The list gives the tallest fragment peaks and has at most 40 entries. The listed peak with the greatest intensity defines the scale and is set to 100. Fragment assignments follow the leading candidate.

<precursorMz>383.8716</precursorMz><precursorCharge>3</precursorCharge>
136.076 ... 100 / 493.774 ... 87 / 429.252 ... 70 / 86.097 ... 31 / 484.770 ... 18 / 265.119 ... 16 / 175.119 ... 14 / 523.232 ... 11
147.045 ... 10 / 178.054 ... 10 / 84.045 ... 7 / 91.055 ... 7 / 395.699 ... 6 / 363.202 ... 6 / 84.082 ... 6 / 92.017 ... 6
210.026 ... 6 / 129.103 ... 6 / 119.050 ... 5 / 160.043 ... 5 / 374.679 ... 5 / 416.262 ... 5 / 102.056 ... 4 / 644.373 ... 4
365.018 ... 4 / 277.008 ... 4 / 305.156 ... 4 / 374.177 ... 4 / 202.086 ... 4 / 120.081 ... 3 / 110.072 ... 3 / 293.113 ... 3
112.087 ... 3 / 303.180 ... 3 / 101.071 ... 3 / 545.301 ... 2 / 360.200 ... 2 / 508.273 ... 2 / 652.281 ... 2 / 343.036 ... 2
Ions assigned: 175.119: y1 +R, 303.180: y2 +Q, 416.262: y3 +I, 545.301: y4 +E, 644.373: y5 +V, 429.252: y7^2+ +GR, 493.774: y8^2+ +E, 293.113: b2 +YE, 484.770: y8-H2O^2+, 265.119: a2, 84.045: Imm-E-H2O, 86.097: Imm-L/I, 101.071: Imm-Q, 102.056: Imm-E, 112.087: Imm-R-NH3, 136.076: Imm-Y
Best candidate: YEGRVEIQR (high)
Mods: none; Formula: C49H80N16O16; Calculated mass: 1148.5938 Da; Bond coverage: 7 of 8; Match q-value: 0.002; Protein: Lysyl oxidase homolog 3 (LOXL3, P58215); Residues: 54-62; Species: Homo sapiens; Neutral mass: 1148.593 Da; Cleavage: one end was not made by the enzyme

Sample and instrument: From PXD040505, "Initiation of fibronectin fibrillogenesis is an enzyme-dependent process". Species sampled: Homo sapiens. Protease for the digest: trypsin. Fragmentation was carried out by HCD.